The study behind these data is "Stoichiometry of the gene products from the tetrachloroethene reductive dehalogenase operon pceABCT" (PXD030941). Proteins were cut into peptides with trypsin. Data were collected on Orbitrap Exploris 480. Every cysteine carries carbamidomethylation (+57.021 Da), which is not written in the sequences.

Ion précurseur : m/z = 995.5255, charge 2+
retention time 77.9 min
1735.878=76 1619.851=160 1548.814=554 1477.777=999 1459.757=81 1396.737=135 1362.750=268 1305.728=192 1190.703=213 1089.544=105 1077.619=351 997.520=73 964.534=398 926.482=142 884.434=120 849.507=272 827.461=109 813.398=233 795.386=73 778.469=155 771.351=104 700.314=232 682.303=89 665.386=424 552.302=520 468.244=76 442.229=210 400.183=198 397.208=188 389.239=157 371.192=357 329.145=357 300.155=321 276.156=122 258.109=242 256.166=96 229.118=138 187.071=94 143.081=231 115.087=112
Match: AALDAAN[+0.9840]GDLLDAIIYLEK, near certain
Modified residues: deamidation on N7 | Molecular formula: C89H144N20O31 | Monoisotopic mass: 1989.0306 Da | Explained intensity: 74% | Cleavages seen: 16 of 18 | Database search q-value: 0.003 | Precursor neutral mass: 1989.036 Da
Labelled peaks: 276.156 y2, 389.239 y3, 552.302 y4, 665.386 y5, 778.469 y6, 849.507 y7, 964.534 y8, 1077.619 y9, 1190.703 y10, 1305.728 y11, 1362.750 y12, 1477.777 y13, 1548.814 y14, 1619.851 y15, 143.081 b2, 256.166 b3, 371.192 b4, 442.229 b5, 1459.757 y13-H2O, 115.087 a2, 187.071 DA internal, 229.118 LD internal, 258.109 DAA internal, 300.155 ALD internal